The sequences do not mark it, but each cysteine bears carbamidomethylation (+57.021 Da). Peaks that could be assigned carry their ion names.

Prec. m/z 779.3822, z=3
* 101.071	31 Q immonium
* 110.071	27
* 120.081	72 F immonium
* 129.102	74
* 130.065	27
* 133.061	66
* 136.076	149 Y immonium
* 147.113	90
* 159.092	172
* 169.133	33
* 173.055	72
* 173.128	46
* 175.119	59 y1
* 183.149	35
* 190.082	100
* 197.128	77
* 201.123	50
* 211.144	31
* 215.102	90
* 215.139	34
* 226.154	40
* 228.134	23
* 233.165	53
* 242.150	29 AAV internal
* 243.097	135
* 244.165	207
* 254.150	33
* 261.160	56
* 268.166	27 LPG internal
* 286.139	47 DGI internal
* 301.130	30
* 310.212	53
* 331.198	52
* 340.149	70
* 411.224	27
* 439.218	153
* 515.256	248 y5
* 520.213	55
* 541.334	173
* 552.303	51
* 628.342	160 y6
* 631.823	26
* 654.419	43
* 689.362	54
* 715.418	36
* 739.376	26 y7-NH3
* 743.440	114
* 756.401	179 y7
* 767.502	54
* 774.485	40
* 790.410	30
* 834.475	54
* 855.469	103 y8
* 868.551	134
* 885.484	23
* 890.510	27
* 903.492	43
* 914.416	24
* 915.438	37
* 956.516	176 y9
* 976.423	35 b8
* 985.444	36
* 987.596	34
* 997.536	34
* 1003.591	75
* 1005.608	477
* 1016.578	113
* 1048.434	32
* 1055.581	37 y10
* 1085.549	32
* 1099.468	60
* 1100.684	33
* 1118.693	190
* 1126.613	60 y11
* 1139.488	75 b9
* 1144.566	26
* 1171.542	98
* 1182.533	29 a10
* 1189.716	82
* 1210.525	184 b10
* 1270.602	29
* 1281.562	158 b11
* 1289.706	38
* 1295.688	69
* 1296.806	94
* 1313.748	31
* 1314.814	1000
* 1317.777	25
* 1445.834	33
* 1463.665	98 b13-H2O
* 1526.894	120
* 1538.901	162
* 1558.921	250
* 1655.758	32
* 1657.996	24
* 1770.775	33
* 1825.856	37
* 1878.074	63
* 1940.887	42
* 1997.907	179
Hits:
1. (+42.01)-FEEKDGIDYAAVTVQLPGGER (prob. 80%)

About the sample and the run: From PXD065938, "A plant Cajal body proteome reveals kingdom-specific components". This sample is of Nicotiana benthamiana origin. Sample details: material: leaf nuclear fractions and isolated Cajal bodies; extract: fluorescence-activated sorted nuclei and particles, crosslink reversed; method: label-free, Orbitrap Exploris 480, top20 HCD; pooled peak list. enzyme=trypsin. Charge deconvolution was applied to those fragments whose charge was readable.